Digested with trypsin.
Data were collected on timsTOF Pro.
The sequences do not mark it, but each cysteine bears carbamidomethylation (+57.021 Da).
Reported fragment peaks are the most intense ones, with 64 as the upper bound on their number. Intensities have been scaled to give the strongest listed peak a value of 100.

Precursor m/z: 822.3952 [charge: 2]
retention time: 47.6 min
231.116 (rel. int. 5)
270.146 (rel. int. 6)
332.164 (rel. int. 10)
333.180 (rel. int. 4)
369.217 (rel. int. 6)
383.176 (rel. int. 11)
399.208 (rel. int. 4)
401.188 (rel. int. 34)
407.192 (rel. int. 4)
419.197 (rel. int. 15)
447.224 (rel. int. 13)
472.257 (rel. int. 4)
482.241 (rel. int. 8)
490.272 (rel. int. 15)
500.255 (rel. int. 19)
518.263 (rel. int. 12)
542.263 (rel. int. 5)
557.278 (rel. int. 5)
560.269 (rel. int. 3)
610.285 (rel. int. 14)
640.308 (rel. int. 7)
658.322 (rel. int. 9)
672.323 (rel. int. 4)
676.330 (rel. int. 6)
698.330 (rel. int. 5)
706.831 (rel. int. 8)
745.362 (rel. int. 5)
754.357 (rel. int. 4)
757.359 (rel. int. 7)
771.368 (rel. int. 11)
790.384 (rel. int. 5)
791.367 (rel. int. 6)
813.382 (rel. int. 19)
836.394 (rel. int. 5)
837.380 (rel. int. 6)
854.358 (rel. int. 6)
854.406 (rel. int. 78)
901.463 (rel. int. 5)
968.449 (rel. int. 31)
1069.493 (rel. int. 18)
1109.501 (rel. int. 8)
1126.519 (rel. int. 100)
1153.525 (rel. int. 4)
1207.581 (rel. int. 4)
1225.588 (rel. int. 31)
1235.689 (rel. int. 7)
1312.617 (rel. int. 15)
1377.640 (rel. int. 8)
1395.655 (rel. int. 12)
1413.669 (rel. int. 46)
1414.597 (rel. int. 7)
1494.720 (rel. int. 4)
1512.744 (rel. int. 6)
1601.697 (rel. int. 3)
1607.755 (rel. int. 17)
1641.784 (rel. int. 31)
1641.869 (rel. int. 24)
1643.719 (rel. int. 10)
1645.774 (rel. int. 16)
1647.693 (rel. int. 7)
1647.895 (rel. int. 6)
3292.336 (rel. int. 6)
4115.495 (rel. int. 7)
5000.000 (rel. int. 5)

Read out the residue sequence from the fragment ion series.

The precursor, m/z 822.3952 with charge state 2+, has neutral mass 1642.776 Da.

Reading the y ions from the C-terminus, with water plus a proton (19.018) as the start:
y ion 333.180: +314.162 = a gap consistent with K + W
y ion 447.224: +114.044 = N
y ion 610.285: +163.061 = Y
y ion 757.359: +147.074 = F
y ion 854.406: +97.047 = P
y ion 968.449: +114.043 = N
y ion 1069.493: +101.044 = T
y ion 1126.519: +57.026 = G
y ion 1225.588: +99.069 = V
y ion 1312.617: +87.029 = S
y ion 1413.669: +101.052 = T
y ion 1512.744: +99.075 = V
Beyond the last y ion, up to the whole peptide (MH+): 131.04 = M

In the b series, reading runs from the N-terminus and begins at a proton (1.007):
b2 231.116: +230.109 = a gap consistent with E + T, or M + V
b3 332.164: +101.048 = T
b4 419.197: +87.033 = S
b5 518.263: +99.066 = V
b7 676.330: +158.067 = a gap consistent with A + S, or G + T
b8 790.384: +114.054 = N

Result: MVTSVGTNPFYN[314.162 Da], incomplete where a mass is shown.

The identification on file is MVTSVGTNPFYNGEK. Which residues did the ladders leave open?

The gap of 314.162 is GEK, calculated 314.159.
Whole peptide: calculated 1642.766 Da, measured 1642.776.

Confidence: 99%
Fragment matches:
ion	m/z
b2	231.116
b3	332.164
y3	333.180
b4-H2O	401.188
b4	419.197
y4	447.224
a5	490.272
b5-H2O	500.255
b5	518.263
b6-H2O	557.278
y5	610.285
b7-H2O	658.322
b7	676.330
y13-H2O^2+	698.330
y6	757.359
b8	790.384
precursor-H2O^2+	813.382
y7-H2O	836.394
y7-NH3	837.380
y7	854.406
y8	968.449
y9	1069.493
y10-NH3	1109.501
y10	1126.519
y11-H2O	1207.581
y11	1225.588
y12	1312.617
y13-H2O	1395.655
y13	1413.669
y14-H2O	1494.720
y14	1512.744